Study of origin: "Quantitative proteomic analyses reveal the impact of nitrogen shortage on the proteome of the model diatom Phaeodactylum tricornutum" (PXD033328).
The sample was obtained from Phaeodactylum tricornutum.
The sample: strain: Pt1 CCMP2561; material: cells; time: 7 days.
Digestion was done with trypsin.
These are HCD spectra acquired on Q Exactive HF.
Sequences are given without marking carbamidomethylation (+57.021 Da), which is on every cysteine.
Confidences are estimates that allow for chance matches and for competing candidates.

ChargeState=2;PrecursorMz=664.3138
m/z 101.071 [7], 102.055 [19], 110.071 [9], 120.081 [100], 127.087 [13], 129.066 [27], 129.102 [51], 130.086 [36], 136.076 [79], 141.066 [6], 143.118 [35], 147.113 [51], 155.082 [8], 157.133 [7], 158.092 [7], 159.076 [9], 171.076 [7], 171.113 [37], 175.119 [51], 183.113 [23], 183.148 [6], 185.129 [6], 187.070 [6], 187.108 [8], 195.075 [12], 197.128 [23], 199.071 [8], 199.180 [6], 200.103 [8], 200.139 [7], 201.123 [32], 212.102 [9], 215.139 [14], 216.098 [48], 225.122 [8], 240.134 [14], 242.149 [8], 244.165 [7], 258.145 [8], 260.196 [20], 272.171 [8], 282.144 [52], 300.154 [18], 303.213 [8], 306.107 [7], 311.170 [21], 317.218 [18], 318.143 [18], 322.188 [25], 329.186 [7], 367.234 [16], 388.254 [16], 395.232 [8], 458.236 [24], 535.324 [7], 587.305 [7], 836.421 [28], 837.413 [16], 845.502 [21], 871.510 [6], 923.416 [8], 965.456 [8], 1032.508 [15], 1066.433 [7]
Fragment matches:
ion	m/z
E immonium	102.055
F immonium	120.081
y1-H2O	129.102
y1-NH3	130.086
y1	147.113
b2-NH3	199.071
b2	216.098
internal AGL	242.149
y2	260.196
y3	317.218
y4	388.254
y5	535.324
y8	836.421
y9	965.456
Peptide call: TNFEGDEFAGLK (near certain)
Modifications: none | Elemental formula: C59H86N14O21 | Error: +2.9 ppm | Bonds covered: 8 of 11 | From protein: Uncharacterized protein (PTTT1_LOCUS24316, A0A8J9T3W7) | Position in protein: 10-21 | Organism: Phaeodactylum tricornutum